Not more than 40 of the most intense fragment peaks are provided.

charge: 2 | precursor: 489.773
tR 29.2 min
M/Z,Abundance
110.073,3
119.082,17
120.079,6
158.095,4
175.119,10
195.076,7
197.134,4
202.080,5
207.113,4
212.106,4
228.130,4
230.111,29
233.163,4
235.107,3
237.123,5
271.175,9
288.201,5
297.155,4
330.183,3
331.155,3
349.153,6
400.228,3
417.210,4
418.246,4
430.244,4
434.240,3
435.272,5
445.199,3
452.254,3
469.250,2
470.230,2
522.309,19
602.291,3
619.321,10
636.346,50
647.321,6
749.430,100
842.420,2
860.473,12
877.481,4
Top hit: TQINSFLR (99%)
Mods: none
Explained intensity: 78%
Backbone bonds with an ion: 7 of 7
Residues whose order the peaks leave open: none
Peak assignments: 175.119 = y1; 288.201 = y2; 435.272 = y3; 522.309 = y4; 636.346 = y5; 749.430 = y6; 877.481 = y7; 230.111 = b2; 158.095 = y1-17; 271.175 = y2-17; 418.246 = y3-17; 619.321 = y5-17; 860.473 = y7-17; 430.244 = y7-18(2+); 212.106 = b2-18; 202.080 = int NS; 207.113 = int SF-28; 235.107 = int SF; 349.153 = int NSF; 120.079 = Imm-F

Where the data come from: Taxon: Oryctolagus cuniculus. Sample conditions: strain: paternal line R; material: seminal plasma; extract: 1D SDS-PAGE gel slices, in-gel trypsin digest. The sample was digested using trypsin. The spectra were recorded on TripleTOF 5600.